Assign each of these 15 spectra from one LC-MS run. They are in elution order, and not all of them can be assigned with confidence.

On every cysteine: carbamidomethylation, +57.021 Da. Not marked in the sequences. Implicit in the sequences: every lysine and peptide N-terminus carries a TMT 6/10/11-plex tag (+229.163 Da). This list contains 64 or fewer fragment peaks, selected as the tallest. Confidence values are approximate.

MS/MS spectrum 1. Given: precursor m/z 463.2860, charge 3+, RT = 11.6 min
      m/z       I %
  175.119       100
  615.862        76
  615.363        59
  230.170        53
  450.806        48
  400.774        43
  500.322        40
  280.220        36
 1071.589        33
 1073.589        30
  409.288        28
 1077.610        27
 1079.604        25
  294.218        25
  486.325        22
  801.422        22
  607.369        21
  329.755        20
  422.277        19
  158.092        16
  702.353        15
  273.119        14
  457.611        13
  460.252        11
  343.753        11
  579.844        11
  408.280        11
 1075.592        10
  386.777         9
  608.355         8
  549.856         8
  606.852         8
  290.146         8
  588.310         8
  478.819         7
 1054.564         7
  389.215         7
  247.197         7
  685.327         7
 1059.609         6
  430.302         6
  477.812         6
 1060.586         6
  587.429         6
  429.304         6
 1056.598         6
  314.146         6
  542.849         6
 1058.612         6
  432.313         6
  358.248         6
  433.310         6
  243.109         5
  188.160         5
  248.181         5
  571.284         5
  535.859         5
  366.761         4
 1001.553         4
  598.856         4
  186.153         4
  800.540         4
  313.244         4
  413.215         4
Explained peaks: {"175.12": "y1 +R", "290.15": "y2 +D", "389.22": "y3 +V", "460.25": "y4 +A", "588.31": "y5 +Q", "702.35": "y6 +N", "801.42": "y7 +V", "587.43": "b1 +K", "294.22": "b1++", "343.75": "b2++ +V", "800.54": "b3 +N", "400.77": "b3++", "500.32": "b5++ +QA", "549.86": "b6++ +V", "607.37": "b7++ +D", "158.09": "y1-NH3", "273.12": "y2-NH3", "571.28": "y5-NH3", "685.33": "y6-NH3", "598.86": "b7-NH3++", "457.61": "precursor-NH3+++", "314.15": "internal-NQA", "413.22": "internal-VNQA", "230.17": "whole tag"}
First choice: KVNQAVDR
Conf.: 99%
Other contenders: nothing close
Matched intensity: 43%
Species: Rattus norvegicus
Order not shown by the fragments: none

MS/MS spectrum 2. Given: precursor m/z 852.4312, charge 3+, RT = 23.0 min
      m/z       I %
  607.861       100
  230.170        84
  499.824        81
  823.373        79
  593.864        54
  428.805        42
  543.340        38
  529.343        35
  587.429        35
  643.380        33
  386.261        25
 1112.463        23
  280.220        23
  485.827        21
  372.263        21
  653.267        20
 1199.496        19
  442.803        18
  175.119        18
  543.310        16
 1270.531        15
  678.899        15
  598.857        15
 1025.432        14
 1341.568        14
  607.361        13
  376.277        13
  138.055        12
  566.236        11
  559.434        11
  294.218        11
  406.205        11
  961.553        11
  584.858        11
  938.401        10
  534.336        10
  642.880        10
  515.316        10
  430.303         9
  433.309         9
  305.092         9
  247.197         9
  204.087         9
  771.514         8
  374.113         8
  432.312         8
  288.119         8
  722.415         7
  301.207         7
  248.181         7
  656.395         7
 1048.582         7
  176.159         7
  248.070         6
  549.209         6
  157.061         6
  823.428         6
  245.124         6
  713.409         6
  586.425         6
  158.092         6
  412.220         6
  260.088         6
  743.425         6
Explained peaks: {"175.12": "y1 +R", "406.21": "y4 +GSS", "566.24": "y5 +C", "653.27": "y6 +S", "823.37": "y8 +GL", "938.40": "y9 +D", "1025.43": "y10 +S", "1112.46": "y11 +S", "1199.50": "y12 +S", "1270.53": "y13 +A", "1341.57": "y14 +A", "587.43": "b1 +K", "294.22": "b1++", "771.51": "b3 +PS", "386.26": "b3++", "442.80": "b4++ +L", "499.82": "b5++ +N", "543.34": "b6++ +S", "607.86": "b7++ +E", "643.38": "b8++ +A", "678.90": "b9++ +A", "722.42": "b10++ +S", "158.09": "y1-NH3", "245.12": "y2-NH3", "549.21": "y5-NH3", "534.34": "b6-H2O++", "598.86": "b7-H2O++", "713.41": "b10-H2O++", "559.43": "a1", "248.07": "internal-SC", "260.09": "internal-SDG", "288.12": "internal-SEA", "305.09": "internal-SCG", "412.22": "internal-PSLN", "230.17": "whole tag"}
First choice: KPSLNSEAASSSDGLSCGSSR
Conf.: 99%
Other contenders: nothing close
Matched intensity: 66%
Order not shown by the fragments: P2-S3, G14-L15, G18-S20

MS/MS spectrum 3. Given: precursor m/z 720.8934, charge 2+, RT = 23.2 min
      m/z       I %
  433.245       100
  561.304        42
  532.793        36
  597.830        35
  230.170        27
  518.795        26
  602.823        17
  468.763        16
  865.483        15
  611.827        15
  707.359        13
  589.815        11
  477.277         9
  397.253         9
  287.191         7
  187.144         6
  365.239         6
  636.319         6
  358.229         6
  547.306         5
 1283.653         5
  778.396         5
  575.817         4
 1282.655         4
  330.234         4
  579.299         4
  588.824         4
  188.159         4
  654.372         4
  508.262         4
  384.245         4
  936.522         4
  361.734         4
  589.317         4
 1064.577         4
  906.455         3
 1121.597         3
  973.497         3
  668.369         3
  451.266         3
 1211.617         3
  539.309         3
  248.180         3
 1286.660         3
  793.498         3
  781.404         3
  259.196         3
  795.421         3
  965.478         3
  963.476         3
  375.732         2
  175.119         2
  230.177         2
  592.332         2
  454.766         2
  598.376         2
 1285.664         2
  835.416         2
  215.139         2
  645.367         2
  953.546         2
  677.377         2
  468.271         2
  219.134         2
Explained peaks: {"175.12": "y1 +R", "287.19": "b1 +G", "384.25": "b2 +P", "598.38": "b4 +LT", "973.50": "b8", "451.27": "y4-NH3", "259.20": "a1", "230.17": "whole tag"}
First choice: GPLTACSGPPVR
Conf.: 90%
Other contenders: nothing close
Matched intensity: 9%
Species: Rattus norvegicus
Order not shown by the fragments: L3-T4, A5-G8, P9-V11

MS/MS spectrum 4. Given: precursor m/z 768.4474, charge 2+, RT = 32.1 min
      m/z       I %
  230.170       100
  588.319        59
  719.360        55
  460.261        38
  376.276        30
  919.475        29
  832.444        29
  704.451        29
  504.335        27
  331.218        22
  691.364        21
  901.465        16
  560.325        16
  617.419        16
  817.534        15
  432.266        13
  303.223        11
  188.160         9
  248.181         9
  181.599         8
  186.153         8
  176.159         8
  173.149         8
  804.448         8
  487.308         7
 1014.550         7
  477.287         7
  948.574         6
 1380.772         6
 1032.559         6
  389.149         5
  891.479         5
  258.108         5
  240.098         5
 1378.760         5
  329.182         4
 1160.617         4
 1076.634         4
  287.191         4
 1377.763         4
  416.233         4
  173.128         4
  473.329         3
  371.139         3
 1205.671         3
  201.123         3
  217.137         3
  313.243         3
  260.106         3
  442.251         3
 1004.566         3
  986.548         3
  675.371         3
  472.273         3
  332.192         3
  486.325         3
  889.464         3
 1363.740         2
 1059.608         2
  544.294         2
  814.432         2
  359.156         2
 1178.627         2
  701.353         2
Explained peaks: {"376.28": "y1 +K", "504.34": "y2 +Q", "617.42": "y3 +I", "704.45": "y4 +S", "817.53": "y5 +I", "948.57": "y6 +M", "1076.63": "y7 +Q", "1205.67": "y8 +E", "331.22": "b1 +T", "460.26": "b2 +E", "588.32": "b3 +Q", "719.36": "b4 +M", "832.44": "b5 +I", "919.48": "b6 +S", "1032.56": "b7 +I", "1160.62": "b8 +Q", "486.33": "y2-H2O", "487.31": "y2-NH3", "1059.61": "y7-NH3", "442.25": "b2-H2O", "701.35": "b4-H2O", "814.43": "b5-H2O", "901.47": "b6-H2O", "1014.55": "b7-H2O", "303.22": "a1", "432.27": "a2", "560.33": "a3", "691.36": "a4", "804.45": "a5", "891.48": "a6", "1004.57": "a7", "173.13": "internal-IS-CO", "201.12": "internal-IS", "240.10": "internal-EQ-H2O", "258.11": "internal-EQ", "260.11": "internal-QM", "329.18": "internal-SIQ", "371.14": "internal-EQM-H2O", "389.15": "internal-EQM", "230.17": "whole tag"}
First choice: TEQMISIQK
Conf.: 99%
Other contenders: nothing close
Matched intensity: 85%
Species: Rattus norvegicus
Order not shown by the fragments: none

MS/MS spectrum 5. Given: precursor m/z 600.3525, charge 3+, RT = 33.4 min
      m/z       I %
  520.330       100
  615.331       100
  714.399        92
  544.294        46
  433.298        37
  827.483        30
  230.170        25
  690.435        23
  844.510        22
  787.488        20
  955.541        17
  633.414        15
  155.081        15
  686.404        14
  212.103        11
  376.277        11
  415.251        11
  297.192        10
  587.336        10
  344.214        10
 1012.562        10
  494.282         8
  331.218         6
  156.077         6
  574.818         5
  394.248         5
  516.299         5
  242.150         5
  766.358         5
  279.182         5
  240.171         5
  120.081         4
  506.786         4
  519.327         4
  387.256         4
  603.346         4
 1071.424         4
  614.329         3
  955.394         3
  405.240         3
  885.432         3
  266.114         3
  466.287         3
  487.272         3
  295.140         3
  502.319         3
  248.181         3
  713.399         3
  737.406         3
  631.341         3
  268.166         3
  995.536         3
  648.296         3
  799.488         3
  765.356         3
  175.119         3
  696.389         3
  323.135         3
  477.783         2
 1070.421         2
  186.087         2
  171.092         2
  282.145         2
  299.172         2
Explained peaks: {"376.28": "y1 +K", "433.30": "y2 +G", "520.33": "y3 +S", "633.41": "y4 +I", "690.44": "y5 +G", "787.49": "y6 +P", "394.25": "y6++", "844.51": "y7 +G", "344.21": "b1 +N", "415.25": "b2 +A", "544.29": "b3 +E", "615.33": "b4 +A", "714.40": "b5 +V", "827.48": "b6 +L", "955.54": "b7 +Q", "1012.56": "b8 +G", "502.32": "y3-H2O", "477.78": "y8-H2O++", "696.39": "b5-H2O", "995.54": "b8-NH3", "387.26": "a2", "516.30": "a3", "587.34": "a4", "686.40": "a5", "799.49": "a6", "155.08": "internal-GP", "186.09": "internal-QG", "212.10": "internal-GPG", "242.15": "internal-LQ", "268.17": "internal-PGI", "299.17": "internal-LQG", "230.17": "whole tag"}
First choice: NAEAVLQGPGISGK
Conf.: 99%
Other contenders: nothing close
Matched intensity: 84%
Species: Rattus norvegicus
Order not shown by the fragments: none

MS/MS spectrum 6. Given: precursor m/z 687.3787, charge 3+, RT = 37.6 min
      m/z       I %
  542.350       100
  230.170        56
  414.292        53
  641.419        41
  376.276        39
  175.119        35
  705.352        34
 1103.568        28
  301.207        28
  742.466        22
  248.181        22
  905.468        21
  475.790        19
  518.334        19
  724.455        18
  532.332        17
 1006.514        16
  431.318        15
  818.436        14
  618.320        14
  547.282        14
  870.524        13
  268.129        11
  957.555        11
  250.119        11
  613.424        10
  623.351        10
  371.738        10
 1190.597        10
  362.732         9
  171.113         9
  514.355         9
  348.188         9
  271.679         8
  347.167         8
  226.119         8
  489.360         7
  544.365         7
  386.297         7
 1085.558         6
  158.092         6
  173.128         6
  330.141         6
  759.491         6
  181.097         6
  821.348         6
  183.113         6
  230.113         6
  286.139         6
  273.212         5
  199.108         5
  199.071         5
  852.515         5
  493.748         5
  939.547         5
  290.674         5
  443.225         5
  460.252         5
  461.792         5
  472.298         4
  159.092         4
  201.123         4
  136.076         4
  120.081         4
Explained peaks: {"175.12": "y1 +R", "347.17": "y3 +GD", "460.25": "y4 +L", "547.28": "y5 +S", "618.32": "y6 +A", "705.35": "y7 +S", "818.44": "y8 +L", "905.47": "y9 +S", "1006.51": "y10 +T", "1103.57": "y11 +P", "1190.60": "y12 +S", "301.21": "b1 +A", "414.29": "b2 +I", "542.35": "b3 +Q", "641.42": "b4 +V", "742.47": "b5 +T", "870.52": "b6 +Q", "957.56": "b7 +S", "158.09": "y1-NH3", "330.14": "y3-NH3", "443.23": "y4-NH3", "1085.56": "y11-H2O", "724.46": "b5-H2O", "852.52": "b6-H2O", "939.55": "b7-H2O", "273.21": "a1", "386.30": "a2", "514.36": "a3", "613.42": "a4", "171.11": "internal-LG", "173.13": "internal-VT-CO", "181.10": "internal-PT-H2O", "183.11": "internal-VT-H2O", "199.11": "internal-PT", "201.12": "internal-VT", "230.11": "internal-TQ", "268.13": "internal-SPT-H2O", "286.14": "internal-SPT", "230.17": "whole tag"}
First choice: AIQVTQSPTSLSASLGDR
Conf.: 99%
Other contenders: nothing close
Matched intensity: 72%
Species: Rattus norvegicus
Order not shown by the fragments: G16-D17

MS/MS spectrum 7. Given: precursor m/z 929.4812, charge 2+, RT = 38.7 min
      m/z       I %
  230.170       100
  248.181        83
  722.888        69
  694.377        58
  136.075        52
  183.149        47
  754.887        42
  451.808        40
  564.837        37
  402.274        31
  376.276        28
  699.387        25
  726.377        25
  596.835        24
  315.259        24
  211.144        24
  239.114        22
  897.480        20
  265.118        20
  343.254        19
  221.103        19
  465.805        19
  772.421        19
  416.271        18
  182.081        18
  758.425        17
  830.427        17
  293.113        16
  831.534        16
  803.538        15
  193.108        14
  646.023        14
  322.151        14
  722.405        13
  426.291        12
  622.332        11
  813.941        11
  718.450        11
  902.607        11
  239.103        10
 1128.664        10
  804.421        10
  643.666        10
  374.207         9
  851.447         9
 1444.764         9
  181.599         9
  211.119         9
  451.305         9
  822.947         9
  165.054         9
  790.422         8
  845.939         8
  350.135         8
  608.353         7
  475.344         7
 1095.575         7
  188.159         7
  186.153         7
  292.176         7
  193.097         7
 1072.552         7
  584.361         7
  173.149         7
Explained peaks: {"376.28": "y1 +K", "475.34": "y2 +V", "722.41": "y4 +SC", "851.45": "y5 +E", "1095.58": "y7 +MI", "343.25": "b1 +L", "426.29": "b2-CH4SO", "584.36": "b4-CH4SO", "699.39": "b5-CH4SO", "830.43": "b6-CH4SO", "1072.55": "b8-CH4SO", "315.26": "a1", "897.48": "precursor-CH4SO++", "230.17": "whole tag"}
First choice: LM(ox)ASDMIESCVK
Conf.: 80%
Other contenders: LMASDM(ox)IESCVK (10%)
Species: Rattus norvegicus

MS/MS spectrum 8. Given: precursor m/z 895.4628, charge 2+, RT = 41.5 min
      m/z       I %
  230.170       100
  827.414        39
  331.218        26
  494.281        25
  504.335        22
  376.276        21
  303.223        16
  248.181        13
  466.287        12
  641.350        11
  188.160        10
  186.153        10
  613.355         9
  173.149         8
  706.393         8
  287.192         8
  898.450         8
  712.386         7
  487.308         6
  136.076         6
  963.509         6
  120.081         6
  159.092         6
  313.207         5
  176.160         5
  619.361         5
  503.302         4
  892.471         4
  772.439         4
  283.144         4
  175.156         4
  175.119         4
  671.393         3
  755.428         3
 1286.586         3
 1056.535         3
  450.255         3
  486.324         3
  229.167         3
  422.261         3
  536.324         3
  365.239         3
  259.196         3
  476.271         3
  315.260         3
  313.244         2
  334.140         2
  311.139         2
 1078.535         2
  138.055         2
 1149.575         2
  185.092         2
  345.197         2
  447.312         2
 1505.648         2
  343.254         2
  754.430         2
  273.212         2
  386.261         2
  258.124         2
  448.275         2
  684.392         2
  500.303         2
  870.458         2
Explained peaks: {"376.28": "y1 +K", "504.34": "y2 +Q", "619.36": "y3 +D", "706.39": "y4 +S", "892.47": "y5 +W", "963.51": "y6 +A", "1078.54": "y7 +D", "1149.58": "y8 +A", "331.22": "b1 +T", "494.28": "b2 +Y", "641.35": "b3 +F", "712.39": "b4 +A", "827.41": "b5 +D", "898.45": "b6 +A", "1286.59": "b9 +WSD", "486.32": "y2-H2O", "487.31": "y2-NH3", "476.27": "b2-H2O", "303.22": "a1", "466.29": "a2", "613.36": "a3", "684.39": "a4", "870.46": "a6", "258.12": "internal-AW", "283.14": "internal-YF-CO", "311.14": "internal-YF", "334.14": "internal-FAD", "120.08": "Imm-F", "136.08": "Imm-Y", "159.09": "Imm-W", "230.17": "whole tag"}
First choice: TYFADAWSDQK
Conf.: 99%
Other contenders: nothing close
Matched intensity: 74%
Species: Rattus norvegicus
Order not shown by the fragments: none

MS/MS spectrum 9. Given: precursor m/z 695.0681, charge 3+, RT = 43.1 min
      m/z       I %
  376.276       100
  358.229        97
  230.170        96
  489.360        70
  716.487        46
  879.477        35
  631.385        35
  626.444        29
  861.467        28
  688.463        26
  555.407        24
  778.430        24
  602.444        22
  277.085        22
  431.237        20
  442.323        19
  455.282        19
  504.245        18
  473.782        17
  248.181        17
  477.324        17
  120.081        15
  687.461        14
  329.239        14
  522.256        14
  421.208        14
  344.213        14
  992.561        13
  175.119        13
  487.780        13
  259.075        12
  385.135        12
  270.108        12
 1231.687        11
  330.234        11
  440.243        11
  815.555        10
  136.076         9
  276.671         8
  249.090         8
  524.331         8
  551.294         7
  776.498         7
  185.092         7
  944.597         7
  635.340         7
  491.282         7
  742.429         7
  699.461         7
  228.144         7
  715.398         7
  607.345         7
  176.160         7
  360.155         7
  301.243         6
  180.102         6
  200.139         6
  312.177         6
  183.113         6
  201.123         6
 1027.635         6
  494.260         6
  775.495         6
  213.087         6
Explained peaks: {"376.28": "y1 +K", "489.36": "y2 +L", "602.44": "y3 +L", "716.49": "y4 +N", "815.56": "y5 +V", "944.60": "y6 +E", "358.23": "b1 +Q", "455.28": "b2 +P", "778.43": "b5 +PPE", "879.48": "b6 +T", "992.56": "b7 +I", "699.46": "y4-NH3", "1027.64": "y7-CH4SO", "861.47": "b6-H2O", "330.23": "a1", "249.09": "internal-M(ox)E-CO", "259.08": "internal-M(ox)E-H2O", "277.09": "internal-M(ox)E", "421.21": "internal-PPPE", "522.26": "internal-PPPET", "635.34": "internal-PPPETI", "230.17": "whole tag"}
First choice: QPPPETIM(ox)EVNLLK
Conf.: 99%
Other contenders: nothing close
Matched intensity: 57%
Species: Rattus norvegicus
Order not shown by the fragments: P3-E5

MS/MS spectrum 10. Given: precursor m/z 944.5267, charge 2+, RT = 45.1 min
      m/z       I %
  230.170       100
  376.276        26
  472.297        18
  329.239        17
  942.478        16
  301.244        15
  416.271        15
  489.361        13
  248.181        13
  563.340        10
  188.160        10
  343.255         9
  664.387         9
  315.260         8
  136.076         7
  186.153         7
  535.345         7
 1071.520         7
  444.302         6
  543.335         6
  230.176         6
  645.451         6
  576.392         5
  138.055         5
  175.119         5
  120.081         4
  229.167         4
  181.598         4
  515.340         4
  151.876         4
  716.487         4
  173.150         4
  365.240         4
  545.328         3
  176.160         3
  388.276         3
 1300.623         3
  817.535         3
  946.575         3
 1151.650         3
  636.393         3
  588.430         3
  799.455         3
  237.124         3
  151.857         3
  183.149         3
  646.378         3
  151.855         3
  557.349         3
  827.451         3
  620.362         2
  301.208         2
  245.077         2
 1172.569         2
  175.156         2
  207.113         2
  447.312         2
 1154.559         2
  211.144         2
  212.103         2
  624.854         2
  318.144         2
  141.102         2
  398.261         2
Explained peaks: {"376.28": "y1 +K", "489.36": "y2 +L", "588.43": "y3 +V", "645.45": "y4 +G", "716.49": "y5 +A", "817.54": "y6 +T", "946.58": "y7 +E", "329.24": "b1 +V", "416.27": "b2 +S", "563.34": "b3 +F", "664.39": "b4 +T", "827.45": "b5 +Y", "942.48": "b6 +D", "1071.52": "b7 +E", "1172.57": "b8 +T", "1300.62": "b10 +AG", "398.26": "b2-H2O", "545.33": "b3-H2O", "646.38": "b4-H2O", "1154.56": "b8-H2O", "301.24": "a1", "388.28": "a2", "535.35": "a3", "636.39": "a4", "799.46": "a5", "245.08": "internal-DE", "120.08": "Imm-F", "136.08": "Imm-Y", "230.17": "whole tag"}
First choice: VSFTYDETAGVLK
Conf.: 99%
Other contenders: nothing close
Matched intensity: 64%
Species: Rattus norvegicus
Order not shown by the fragments: none

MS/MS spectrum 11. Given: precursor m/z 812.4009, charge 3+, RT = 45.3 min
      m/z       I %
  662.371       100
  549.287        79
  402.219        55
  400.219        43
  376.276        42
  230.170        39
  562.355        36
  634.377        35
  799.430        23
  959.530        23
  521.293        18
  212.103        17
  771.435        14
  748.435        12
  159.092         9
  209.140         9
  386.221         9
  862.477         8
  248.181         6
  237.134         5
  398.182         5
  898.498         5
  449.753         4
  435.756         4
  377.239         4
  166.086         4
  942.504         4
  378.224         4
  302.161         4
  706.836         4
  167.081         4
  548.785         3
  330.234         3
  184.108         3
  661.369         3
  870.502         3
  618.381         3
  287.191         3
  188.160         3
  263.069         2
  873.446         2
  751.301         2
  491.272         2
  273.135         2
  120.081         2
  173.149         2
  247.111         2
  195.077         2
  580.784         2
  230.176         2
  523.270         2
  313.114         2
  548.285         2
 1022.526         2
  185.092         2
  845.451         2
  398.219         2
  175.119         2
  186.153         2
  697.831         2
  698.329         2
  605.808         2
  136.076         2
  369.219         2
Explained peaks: {"376.28": "y1 +K", "562.36": "y2 +W", "748.44": "y3 +W", "862.48": "y4 +N", "959.53": "y5 +P", "287.19": "b1 +G", "402.22": "b2 +D", "549.29": "b3 +F", "662.37": "b4 +I", "799.43": "b5 +H", "400.22": "b5++", "898.50": "b6 +V", "449.75": "b6++", "523.27": "b7++ +M(ox)", "580.78": "b8++ +D", "845.45": "y4-NH3", "942.50": "y5-NH3", "521.29": "a3", "634.38": "a4", "771.44": "a5", "870.50": "a6", "184.11": "internal-PN-CO", "209.14": "internal-HV-CO", "212.10": "internal-PN", "237.13": "internal-HV", "247.11": "internal-VM(ox)", "263.07": "internal-M(ox)D", "398.18": "internal-PNW", "398.22": "internal-FIH", "120.08": "Imm-F", "159.09": "Imm-W", "230.17": "whole tag"}
First choice: GDFIHVM(ox)DNSDPNWWK
Conf.: 99%
Other contenders: nothing close
Matched intensity: 87%
Species: Rattus norvegicus
Order not shown by the fragments: N9-D11

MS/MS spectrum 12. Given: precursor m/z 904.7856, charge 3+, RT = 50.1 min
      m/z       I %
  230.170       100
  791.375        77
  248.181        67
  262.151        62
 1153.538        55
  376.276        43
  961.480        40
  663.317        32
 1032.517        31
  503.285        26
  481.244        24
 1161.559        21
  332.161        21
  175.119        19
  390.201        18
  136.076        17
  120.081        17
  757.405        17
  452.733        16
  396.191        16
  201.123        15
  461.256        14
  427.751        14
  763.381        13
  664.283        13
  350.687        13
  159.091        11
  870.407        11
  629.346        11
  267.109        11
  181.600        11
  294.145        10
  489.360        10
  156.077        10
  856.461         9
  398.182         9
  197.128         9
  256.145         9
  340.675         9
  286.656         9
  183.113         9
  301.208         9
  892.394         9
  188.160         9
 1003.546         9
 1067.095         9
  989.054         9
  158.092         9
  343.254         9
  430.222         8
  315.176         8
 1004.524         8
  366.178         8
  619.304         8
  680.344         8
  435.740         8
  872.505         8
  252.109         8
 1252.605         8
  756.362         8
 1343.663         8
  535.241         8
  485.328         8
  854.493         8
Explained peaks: {"175.12": "y1 +R", "262.15": "y2 +S", "619.30": "y5 +ELD", "756.36": "y6 +H", "870.41": "y7 +N", "1153.54": "y9 +PW", "1252.61": "y10 +V", "390.20": "b1 +C", "503.29": "b2 +L", "663.32": "b3 +C", "791.38": "b4 +Q", "961.48": "b6 +LG", "1032.52": "b7 +A", "1161.56": "b8 +E", "158.09": "y1-NH3", "1343.66": "b10-H2O", "763.38": "a4", "1004.52": "a7", "398.18": "internal-PWN", "535.24": "internal-PWNH", "664.28": "internal-PWNHE", "159.09": "Imm-W", "230.17": "whole tag"}
First choice: CLCQLGAEVTVVPWNHELDSR
Conf.: 99%
Other contenders: nothing close
Matched intensity: 52%
Species: Rattus norvegicus
Order not shown by the fragments: L5-G6, V9-V11, P13-W14, E17-D19

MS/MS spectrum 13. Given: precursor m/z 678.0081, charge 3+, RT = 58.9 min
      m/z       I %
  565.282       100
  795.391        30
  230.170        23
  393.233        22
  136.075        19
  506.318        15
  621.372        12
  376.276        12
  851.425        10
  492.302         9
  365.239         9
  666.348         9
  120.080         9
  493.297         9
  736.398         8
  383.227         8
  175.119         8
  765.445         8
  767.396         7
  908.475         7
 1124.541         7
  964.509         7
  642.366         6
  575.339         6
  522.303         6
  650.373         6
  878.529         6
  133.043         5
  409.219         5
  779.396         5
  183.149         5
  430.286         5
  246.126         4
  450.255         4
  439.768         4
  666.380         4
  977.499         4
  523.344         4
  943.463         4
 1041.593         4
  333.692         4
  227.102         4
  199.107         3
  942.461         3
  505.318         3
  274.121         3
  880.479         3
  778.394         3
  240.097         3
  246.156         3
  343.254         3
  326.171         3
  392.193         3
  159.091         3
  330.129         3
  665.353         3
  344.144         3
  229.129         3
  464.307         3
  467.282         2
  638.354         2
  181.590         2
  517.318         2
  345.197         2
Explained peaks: {"175.12": "y1 +R", "246.16": "y2 +A", "409.22": "y3 +Y", "522.30": "y4 +L", "621.37": "y5 +V", "736.40": "y6 +D", "851.43": "y7 +D", "964.51": "y8 +L", "1124.54": "y9 +C", "393.23": "b1 +Y", "506.32": "b2 +L", "666.35": "b3 +C", "795.39": "b4 +E", "908.48": "b5 +L", "229.13": "y2-NH3", "392.19": "y3-NH3", "365.24": "a1", "638.35": "a3", "767.40": "a4", "880.48": "a5", "330.13": "internal-DDV", "344.14": "internal-LDD", "133.04": "Imm-C(cam)", "136.08": "Imm-Y", "230.17": "whole tag"}
First choice: YLCELCLDDVLYAR
Conf.: 99%
Other contenders: nothing close
Matched intensity: 46%
Species: Rattus norvegicus
Order not shown by the fragments: none

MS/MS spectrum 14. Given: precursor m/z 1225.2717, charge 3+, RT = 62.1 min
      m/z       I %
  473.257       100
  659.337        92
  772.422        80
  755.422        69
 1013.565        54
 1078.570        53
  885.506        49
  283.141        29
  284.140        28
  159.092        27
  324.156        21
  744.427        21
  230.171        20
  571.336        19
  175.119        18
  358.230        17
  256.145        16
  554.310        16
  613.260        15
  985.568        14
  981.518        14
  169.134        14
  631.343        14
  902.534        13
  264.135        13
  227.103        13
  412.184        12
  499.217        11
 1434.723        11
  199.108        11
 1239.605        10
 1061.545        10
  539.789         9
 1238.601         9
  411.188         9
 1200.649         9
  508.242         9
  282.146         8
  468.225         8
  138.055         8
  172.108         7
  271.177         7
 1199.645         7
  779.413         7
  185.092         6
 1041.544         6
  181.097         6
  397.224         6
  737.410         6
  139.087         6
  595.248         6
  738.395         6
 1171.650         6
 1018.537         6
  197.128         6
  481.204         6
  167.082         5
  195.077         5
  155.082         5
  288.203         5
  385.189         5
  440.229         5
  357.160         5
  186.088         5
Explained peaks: {"175.12": "y1 +R", "288.20": "y2 +I", "571.34": "y4 +PW", "755.42": "y6 +PS", "981.52": "y8 +PE", "1078.57": "y9 +P", "539.79": "y9++", "1238.60": "y10 +C", "1434.72": "y12 +PV", "358.23": "b1 +Q", "473.26": "b2 +D", "659.34": "b3 +W", "772.42": "b4 +I", "885.51": "b5 +I", "1013.57": "b6 +Q", "1199.65": "b7 +W", "271.18": "y2-NH3", "554.31": "y4-NH3", "737.41": "y6-H2O", "738.40": "y6-NH3", "1061.55": "y9-NH3", "631.34": "a3", "744.43": "a4", "985.57": "a6", "1171.65": "a7", "155.08": "internal-PG", "167.08": "internal-PS-H2O", "169.13": "internal-PV-CO", "181.10": "internal-PT-H2O", "185.09": "internal-PS", "186.09": "internal-GQ", "197.13": "internal-PV", "199.11": "internal-PT", "227.10": "internal-EP", "256.15": "internal-WP-CO", "264.14": "internal-PSP-H2O", "282.15": "internal-PSP", "283.14": "internal-PGQ", "284.14": "internal-WP", "324.16": "internal-PPE", "357.16": "internal-PVC", "385.19": "internal-WPT", "397.22": "internal-PWI", "411.19": "internal-PEPS", "412.18": "internal-EPGQ", "468.23": "internal-PSPW", "499.22": "internal-PGQES", "508.24": "internal-PPEPS", "613.26": "internal-PGQESN", "159.09": "Imm-W", "230.17": "whole tag", "1200.65": "b7 iso1", "1239.61": "y10 iso1"}
First choice: QDWIIQWPTTEPGQESNPVCPPEPSPWIR
Conf.: 99%
Other contenders: nothing close
Matched intensity: 93%
Species: Rattus norvegicus
Order not shown by the fragments: P8-N17, P18-V19, P22-E23, P24-S25, P26-W27

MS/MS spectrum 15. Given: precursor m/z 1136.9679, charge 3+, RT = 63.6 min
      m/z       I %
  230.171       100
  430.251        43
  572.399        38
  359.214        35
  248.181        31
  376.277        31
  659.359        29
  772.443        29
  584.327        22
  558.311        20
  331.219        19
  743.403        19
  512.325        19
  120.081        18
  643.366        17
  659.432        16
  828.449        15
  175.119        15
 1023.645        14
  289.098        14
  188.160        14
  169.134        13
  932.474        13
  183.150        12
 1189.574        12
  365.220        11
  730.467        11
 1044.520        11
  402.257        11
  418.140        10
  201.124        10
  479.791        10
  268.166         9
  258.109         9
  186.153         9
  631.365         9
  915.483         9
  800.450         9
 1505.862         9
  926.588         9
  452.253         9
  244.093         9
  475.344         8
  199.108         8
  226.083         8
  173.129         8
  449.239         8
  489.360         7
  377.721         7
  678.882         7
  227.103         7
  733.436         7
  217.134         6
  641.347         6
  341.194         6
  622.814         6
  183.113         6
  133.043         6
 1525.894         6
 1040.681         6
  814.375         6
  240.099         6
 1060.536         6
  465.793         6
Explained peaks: {"376.28": "y1 +K", "489.36": "y2 +L", "733.44": "y4 +DE", "359.21": "b1 +E", "430.25": "b2 +A", "558.31": "b3 +Q", "659.36": "b4 +T", "772.44": "b5 +L", "932.47": "b6 +C", "1060.54": "b7 +Q", "1189.57": "b8 +E", "641.35": "b4-H2O", "331.22": "a1", "402.26": "a2", "631.37": "a4", "418.14": "internal-CQE", "133.04": "Imm-C(cam)", "230.17": "whole tag"}
First choice: EAQTLCQELSLLIGEQYLKDELK
Conf.: 99%
Other contenders: nothing close
Matched intensity: 43%
Species: Rattus norvegicus
Order not shown by the fragments: L9-K19, D20-E21

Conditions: In terms of species, the sample is from Rattus norvegicus. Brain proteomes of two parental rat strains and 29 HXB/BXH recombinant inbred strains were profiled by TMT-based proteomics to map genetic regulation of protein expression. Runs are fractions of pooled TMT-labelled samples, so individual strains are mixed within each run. The sample: material: whole brain. Proteins were proteolysed with trypsin. The mass spectrometer used was Orbitrap Fusion, with HCD as the fragmentation method.